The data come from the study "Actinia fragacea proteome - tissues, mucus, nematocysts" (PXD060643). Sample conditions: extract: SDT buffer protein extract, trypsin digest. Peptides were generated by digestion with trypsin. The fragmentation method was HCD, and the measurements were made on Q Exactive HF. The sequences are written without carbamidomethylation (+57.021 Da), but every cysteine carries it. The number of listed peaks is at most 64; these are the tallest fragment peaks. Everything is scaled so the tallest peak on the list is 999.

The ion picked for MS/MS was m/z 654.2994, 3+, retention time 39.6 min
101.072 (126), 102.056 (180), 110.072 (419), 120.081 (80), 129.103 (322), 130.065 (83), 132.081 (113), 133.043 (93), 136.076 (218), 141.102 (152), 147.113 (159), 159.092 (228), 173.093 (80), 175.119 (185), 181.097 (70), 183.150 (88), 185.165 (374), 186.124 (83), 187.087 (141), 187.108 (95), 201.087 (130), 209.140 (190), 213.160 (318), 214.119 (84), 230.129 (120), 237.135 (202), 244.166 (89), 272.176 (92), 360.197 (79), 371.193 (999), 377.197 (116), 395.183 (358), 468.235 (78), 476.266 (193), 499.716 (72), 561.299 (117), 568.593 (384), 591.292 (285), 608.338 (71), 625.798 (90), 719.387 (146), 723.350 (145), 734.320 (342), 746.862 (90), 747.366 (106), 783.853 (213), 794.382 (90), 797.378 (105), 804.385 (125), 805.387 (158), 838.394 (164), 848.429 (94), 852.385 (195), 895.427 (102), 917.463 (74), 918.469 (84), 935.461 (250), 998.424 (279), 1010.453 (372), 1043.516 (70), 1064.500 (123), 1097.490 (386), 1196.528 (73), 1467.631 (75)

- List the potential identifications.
  1. AWHVGCWESEKDVAMR, 0.99

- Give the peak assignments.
  175.119 = y1, 377.197 = y3, 476.266 = y4, 591.292 = y5, 719.387 = y6, 360.197 = y6^2+, 848.429 = y7, 935.461 = y8, 468.235 = y8^2+, 1064.500 = y9, 625.798 = y10^2+, 1467.631 = y12, 734.320 = y12^2+, 783.853 = y13^2+, 852.385 = y14^2+, 568.593 = y14^3+, 395.183 = b3, 230.129 = a2, 102.056 = imm E, 110.072 = imm H, 133.043 = imm C(cam), 159.092 = imm W